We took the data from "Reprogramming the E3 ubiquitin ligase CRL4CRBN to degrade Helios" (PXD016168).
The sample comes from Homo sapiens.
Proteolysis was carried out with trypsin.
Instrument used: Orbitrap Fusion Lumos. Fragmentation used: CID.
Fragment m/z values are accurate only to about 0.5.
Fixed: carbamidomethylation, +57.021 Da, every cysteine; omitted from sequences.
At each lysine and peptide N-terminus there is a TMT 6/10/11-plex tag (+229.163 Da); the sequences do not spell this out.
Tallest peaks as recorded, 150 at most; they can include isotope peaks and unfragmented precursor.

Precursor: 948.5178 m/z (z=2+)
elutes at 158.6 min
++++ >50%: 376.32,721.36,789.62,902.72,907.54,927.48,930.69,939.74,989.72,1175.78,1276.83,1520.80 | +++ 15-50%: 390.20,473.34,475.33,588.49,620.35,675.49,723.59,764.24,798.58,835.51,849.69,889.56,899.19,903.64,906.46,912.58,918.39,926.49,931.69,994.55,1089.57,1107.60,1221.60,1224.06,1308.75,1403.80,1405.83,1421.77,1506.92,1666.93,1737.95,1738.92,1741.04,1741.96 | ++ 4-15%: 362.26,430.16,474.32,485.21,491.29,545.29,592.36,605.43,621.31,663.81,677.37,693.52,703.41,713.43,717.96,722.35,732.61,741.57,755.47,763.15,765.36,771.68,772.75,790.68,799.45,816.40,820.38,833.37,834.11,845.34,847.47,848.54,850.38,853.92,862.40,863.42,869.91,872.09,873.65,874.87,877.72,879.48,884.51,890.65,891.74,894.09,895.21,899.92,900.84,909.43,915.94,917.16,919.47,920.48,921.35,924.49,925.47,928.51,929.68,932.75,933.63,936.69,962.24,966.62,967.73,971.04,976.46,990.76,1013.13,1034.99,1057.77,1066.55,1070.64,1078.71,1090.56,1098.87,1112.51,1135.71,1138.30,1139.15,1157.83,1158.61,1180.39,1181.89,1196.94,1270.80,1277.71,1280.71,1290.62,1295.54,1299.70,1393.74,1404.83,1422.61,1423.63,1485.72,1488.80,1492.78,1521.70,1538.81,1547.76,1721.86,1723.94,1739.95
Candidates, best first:
#1 CTETWSLNSLVK (confidence 0.99)
Modifications: only the fixed ones
Formula: C78[13C]8H140N18[15N]2O25S
Precursor error: -0.9 ppm
Explained intensity: 50%
Backbone bonds with an ion: 11 of 11
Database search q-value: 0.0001
Protein match: Bifunctional 3'-5' exonuclease/ATP-dependent helicase WRN (WRN, Q14191)
Position in protein: 171-182
Organism: Homo sapiens
Measured neutral mass: 1895.021 Da
Residues the ladder does not order: none
What each peak is:
mz,ion
362.26,a1
376.32,y1
390.20,b1
473.34,b2-H2O
474.32,b2-H2O isotope
475.33,y2
491.29,b2
588.49,y3
592.36,a3
620.35,b3
621.31,b3 isotope
675.49,y4
693.52,a4
703.41,b4-H2O
721.36,b4
722.35,b4 isotope
789.62,y5
790.68,y5 isotope
879.48,a5
889.56,b5-H2O
902.72,y6
903.64,y6 isotope
907.54,b5
939.74,precursor-H2O 2+
976.46,b6-H2O
989.72,y7
990.76,y7 isotope
994.55,b6
1089.57,b7-H2O
1090.56,b7-H2O isotope
1107.60,b7
1157.83,y8-H2O
1175.78,y8
1221.60,b8
1276.83,y9
1277.71,y9 isotope
1280.71,a9
1290.62,b9-H2O
1308.75,b9
1393.74,a10
1403.80,b10-H2O
1404.83,b10-H2O isotope
1405.83,y10
1421.77,b10
1422.61,b10 isotope
1506.92,y11
1520.80,b11
1521.70,b11 isotope